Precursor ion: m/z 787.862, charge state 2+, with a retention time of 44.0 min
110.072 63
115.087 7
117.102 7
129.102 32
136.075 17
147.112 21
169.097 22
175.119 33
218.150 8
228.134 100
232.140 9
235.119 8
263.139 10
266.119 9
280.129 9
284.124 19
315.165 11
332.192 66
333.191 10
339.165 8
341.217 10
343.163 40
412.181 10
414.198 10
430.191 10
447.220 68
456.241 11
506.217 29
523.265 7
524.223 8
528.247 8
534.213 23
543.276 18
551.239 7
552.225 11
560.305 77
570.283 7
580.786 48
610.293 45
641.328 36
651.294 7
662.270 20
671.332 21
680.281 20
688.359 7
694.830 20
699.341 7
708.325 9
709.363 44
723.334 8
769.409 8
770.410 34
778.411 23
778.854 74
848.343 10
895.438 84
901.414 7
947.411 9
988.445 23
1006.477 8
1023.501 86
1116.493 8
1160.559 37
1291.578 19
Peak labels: {"175.119": "y1 +R", "232.140": "y2 +G", "523.265": "y4 +YQ", "610.293": "y5 +S", "709.363": "y6 +V", "895.438": "y7 +W", "1023.501": "y8 +Q", "1160.559": "y9 +H", "580.786": "y9++", "694.830": "y11++ +PM", "723.334": "y12++ +G", "284.124": "b3 +EGP", "552.225": "b5 +MH", "680.281": "b6 +Q", "1006.477": "y8-NH3", "534.213": "b5-H2O", "662.270": "b6-H2O", "848.343": "b7-H2O", "947.411": "b8-H2O", "778.854": "precursor-H2O++", "110.072": "imm H", "136.075": "imm Y"}
Best candidate: EGPMHQWVSYQGR [99%]
PTMs: none | Calculated monoisotopic mass: 1573.7096 Da | Matched intensity: 45% | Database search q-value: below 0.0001 | Neutral mass: 1573.709 Da

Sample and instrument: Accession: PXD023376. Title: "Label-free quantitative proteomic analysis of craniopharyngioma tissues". Sampled organism(s): Homo sapiens. Digestion of the proteins employed trypsin. Instrument: Q Exactive Plus; fragmentation: HCD.